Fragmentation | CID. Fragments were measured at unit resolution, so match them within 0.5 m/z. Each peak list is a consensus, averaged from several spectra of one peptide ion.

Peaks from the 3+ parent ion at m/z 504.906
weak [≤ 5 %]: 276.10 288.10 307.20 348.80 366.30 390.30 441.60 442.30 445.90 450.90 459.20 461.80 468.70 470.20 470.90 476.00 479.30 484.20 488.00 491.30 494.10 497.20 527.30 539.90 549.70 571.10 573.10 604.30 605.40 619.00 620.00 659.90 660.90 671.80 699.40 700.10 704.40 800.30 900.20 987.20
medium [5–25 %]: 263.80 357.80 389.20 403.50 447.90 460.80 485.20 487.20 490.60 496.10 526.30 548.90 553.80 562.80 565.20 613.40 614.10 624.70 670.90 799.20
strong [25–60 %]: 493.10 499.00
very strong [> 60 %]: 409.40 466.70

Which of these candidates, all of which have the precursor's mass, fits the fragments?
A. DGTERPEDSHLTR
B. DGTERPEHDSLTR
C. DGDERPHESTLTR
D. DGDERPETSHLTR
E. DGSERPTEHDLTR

(D)
b and y ion matches: 16 for A, 10 for B, 13 for C, 20 for D and 7 for E.

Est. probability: 99%
Fragment matches: 466.70: y12(3+), 409.40: y10(3+), 499.00: precursor-H2O(3+), 613.40: y5 or y10(2+), 670.90: y11(2+), 460.80: y12-H2O(3+), 548.90: y9(2+), 389.20: y3, 357.80: y6(2+), 263.80: y4(2+), 526.30: y4, 562.80: b10(2+), 799.20: b7, 276.10: y2, 470.90: y8(2+), 390.30: y3 iso1, 699.40: y12(2+), 800.30: b7 iso1, 527.30: y4 iso1, 900.20: b8, 573.10: b5, 288.10: b3